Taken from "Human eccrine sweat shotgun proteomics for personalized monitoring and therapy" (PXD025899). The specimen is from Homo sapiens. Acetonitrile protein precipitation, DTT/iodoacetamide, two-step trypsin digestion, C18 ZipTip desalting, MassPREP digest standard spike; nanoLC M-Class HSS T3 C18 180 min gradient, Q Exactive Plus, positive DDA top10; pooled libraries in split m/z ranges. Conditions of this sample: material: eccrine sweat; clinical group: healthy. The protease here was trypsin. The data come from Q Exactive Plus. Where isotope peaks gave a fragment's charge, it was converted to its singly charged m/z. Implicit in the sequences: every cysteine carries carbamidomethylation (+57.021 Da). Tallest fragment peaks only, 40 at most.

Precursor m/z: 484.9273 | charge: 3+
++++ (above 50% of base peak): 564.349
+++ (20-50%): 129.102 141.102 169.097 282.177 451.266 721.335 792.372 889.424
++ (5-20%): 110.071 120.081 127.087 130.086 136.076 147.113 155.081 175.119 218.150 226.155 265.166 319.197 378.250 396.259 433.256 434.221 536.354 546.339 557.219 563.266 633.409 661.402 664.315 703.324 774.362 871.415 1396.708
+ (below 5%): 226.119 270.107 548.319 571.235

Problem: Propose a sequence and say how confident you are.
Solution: GPKPALPAGTEDTAK
Certainty: 0.99

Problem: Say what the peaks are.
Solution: 127.087: a2, 129.102: y1-18, 130.086: y1-17, 141.102: internal-PA-28, 147.113: y1, 155.081: b2, 169.097: internal-PA, 218.150: y2, 226.119: internal-PAG, 226.155: internal-PK, 265.166: b3-18, 319.197: y3, 433.256: b5-18, 434.221: y4, 451.266: b5, 536.354: a6, 546.339: b6-18, 563.266: y5, 564.349: b6, 571.235: internal-PAGTED, 633.409: a7, 661.402: b7, 664.315: y6, 703.324: y7-18, 721.335: y7, 774.362: y8-18, 792.372: y8, 871.415: y9-18, 889.424: y9

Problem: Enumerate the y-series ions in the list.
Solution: y1, y2, y3, y4, y5, y6, y7, y8 and y9.

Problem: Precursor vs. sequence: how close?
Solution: That is an error of -1.3 ppm, since the calculated m/z is 484.9279.

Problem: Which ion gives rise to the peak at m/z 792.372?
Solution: The peak at m/z 792.372 is assigned to y8, which represents the last 8 residues (AGTEDTAK), charge 1+.